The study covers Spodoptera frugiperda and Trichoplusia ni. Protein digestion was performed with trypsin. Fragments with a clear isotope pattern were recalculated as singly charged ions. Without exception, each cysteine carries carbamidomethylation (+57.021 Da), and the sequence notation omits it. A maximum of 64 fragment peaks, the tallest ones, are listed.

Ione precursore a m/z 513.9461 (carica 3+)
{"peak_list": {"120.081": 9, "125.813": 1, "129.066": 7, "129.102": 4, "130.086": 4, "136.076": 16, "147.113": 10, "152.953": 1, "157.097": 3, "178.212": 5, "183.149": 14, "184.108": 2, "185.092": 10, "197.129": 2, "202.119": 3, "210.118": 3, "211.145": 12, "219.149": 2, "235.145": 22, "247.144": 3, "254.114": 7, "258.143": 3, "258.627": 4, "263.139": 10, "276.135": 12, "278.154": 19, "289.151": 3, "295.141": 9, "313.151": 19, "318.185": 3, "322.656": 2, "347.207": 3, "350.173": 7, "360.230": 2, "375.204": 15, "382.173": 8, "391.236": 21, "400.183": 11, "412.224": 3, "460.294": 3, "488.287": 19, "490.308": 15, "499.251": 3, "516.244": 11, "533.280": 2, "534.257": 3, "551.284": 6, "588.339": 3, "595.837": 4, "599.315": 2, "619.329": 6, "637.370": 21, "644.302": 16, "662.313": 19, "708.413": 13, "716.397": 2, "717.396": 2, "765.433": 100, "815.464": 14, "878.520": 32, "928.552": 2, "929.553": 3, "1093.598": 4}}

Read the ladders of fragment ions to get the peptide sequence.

Taking the precursor at m/z 513.9461 with its charge of 3+, we get a neutral mass of 1538.816 Da.

y ions: C-terminus first, starting mass water plus a proton (19.018):
y1 147.113: +128.095 = K
y2 278.154: +131.041 = M
y3 391.236: +113.082 = L/I
y4 490.308: +99.072 = V
y5 637.370: +147.062 = F
y6 708.413: +71.043 = A
y7 765.433: +57.020 = G
y8 878.520: +113.087 = L/I
y10 1093.598: +215.078 = perhaps N + T, or Q + S (order unknown)
End of the y ladder to MH+: 446.23 = residues not identified by this step

We read the b series from the N-terminus, starting from a proton (1.007):
b2 263.139: +262.132 = perhaps V + Y (order unknown)
b3 350.173: +87.034 = S
b5 534.257: +184.084 = perhaps P + S (order unknown)
b6 662.313: +128.056 = Q

Between the cleavages of b 350.173 and y 1093.598, by the precursor mass: 97.06 = P
Between the cleavages of b 534.257 and y 1093.598, by the precursor mass: 87.02 = S

So far the sequence reads <gap 262.132>SPSQLGAFVLMK, with masses in place of the unread parts. L = Leu or Ile.

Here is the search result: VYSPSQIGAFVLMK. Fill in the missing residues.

262.132 Da is VY, whose residues add up to 262.132.
Whole peptide: calculated 1538.817 Da, measured 1538.816.

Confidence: 0.99
What each peak is: 765.433 (y7) | 878.520 (y8) | 235.145 (a2) | 391.236 (y3) | 637.370 (y5) | 313.151 (int. PSQ) | 278.154 (y2) | 662.313 (b6) | 136.076 (Imm-Y) | 644.302 (b6-18) | 375.204 (int. GAFV) | 490.308 (y4) | 708.413 (y6) | 276.135 (int. GAF) | 400.183 (int. SPSQ) | 516.244 (b5-18) | 263.139 (b2) | 147.113 (y1) | 185.092 (int. SP) | 295.141 (int. PSQ-18) | 120.081 (Imm-F) | 129.066 (int. GA) | 350.173 (b3) | 129.102 (y1-18) | 130.086 (y1-17) | 595.837 (y11^2+) | 1093.598 (y10) | 534.257 (b5) | 157.097 (int. SP-28) | 247.144 (int. FV) | 360.230 (int. FVL) | 219.149 (int. FV-28)